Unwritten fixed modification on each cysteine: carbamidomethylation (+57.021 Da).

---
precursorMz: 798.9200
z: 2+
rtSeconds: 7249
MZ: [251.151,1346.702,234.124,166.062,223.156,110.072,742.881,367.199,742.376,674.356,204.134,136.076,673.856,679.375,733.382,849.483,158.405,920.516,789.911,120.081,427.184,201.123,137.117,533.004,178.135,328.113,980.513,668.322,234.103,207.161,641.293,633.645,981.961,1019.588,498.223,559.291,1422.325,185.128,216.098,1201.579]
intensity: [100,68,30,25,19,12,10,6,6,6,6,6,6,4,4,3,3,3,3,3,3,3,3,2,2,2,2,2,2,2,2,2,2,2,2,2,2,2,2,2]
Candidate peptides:
* LHPDDVAGIQALYGK | 90%
Modified residues: none; Chemical formula: C72H113N19O22; Calculated mass: 1595.8308 Da; Precursor error: -3.3 ppm; Taxon: Homo sapiens; Precursor neutral mass: 1595.825 Da
Matched peaks: 251.151 b2, 1346.702 y13, 223.156 a2, 110.072 imm(H), 742.881 y14++ M+1, 367.199 y3, 742.376 y14++, 674.356 y13++ M+1, 204.134 y2, 136.076 imm(Y), 673.856 y13++, 679.375 y6, 733.382 y14-H2O++, 849.483 y8, 920.516 y9, 789.911 prec-H2O++, 427.184 internal PDDV, 328.113 internal PDD, 1019.588 y10, 498.223 internal PDDVA, 559.291 b11++, 185.128 internal AL

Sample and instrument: Taxonomy: Homo sapiens. The digestion used trypsin. Fragmentation mode: HCD.